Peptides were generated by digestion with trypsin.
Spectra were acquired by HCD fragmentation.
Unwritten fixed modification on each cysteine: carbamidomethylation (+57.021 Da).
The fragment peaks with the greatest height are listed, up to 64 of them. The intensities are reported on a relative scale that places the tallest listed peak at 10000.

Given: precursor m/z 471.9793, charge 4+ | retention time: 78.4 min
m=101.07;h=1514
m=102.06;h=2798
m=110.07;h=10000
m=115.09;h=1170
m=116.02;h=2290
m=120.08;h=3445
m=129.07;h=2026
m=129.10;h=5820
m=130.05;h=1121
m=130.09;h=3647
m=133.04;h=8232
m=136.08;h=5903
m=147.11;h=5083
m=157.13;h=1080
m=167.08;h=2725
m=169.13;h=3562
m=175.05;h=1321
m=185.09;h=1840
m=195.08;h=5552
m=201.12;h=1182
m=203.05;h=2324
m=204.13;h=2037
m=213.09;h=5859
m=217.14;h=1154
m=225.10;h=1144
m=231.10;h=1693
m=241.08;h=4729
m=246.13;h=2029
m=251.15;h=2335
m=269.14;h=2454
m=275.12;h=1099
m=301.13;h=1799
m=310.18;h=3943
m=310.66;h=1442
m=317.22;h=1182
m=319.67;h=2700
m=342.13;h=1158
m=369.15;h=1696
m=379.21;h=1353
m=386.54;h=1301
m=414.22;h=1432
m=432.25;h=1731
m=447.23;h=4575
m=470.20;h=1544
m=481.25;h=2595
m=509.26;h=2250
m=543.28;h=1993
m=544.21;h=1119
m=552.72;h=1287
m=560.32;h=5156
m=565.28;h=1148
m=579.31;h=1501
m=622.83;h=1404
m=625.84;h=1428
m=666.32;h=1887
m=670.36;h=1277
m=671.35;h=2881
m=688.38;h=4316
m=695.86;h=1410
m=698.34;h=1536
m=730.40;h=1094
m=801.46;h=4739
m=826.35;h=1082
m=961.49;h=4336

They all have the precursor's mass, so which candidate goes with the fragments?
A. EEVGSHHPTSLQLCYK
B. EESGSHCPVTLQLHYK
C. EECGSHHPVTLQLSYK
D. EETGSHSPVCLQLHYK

D; EETGSHSPVCLQLHYK. Counting the matched b and y ions gives 2 for A, 6 for B, 2 for C and 12 for D.

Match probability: 99%
Assigned peaks:
y1	147.11
y2	310.18
y3	447.23
y4	560.32
y5	688.38
y6	801.46
y7	961.49
y7++	481.25
y9++	579.31
y9+++	386.54
y10++	622.83
y13+++	509.26
y1-H2O	129.10
y1-NH3	130.09
y5-NH3	671.35
b2-H2O	241.08
b3-H2O	342.13
a1	102.06
a2	231.10
SP-H2O internal	167.08
SP internal	185.09
SH internal	225.10
LH internal	251.15
HY internal	301.13
GSHS internal	369.15
QLH internal	379.21
imm. Q	101.07
imm. H	110.07
imm. C(cam)	133.04
imm. Y	136.08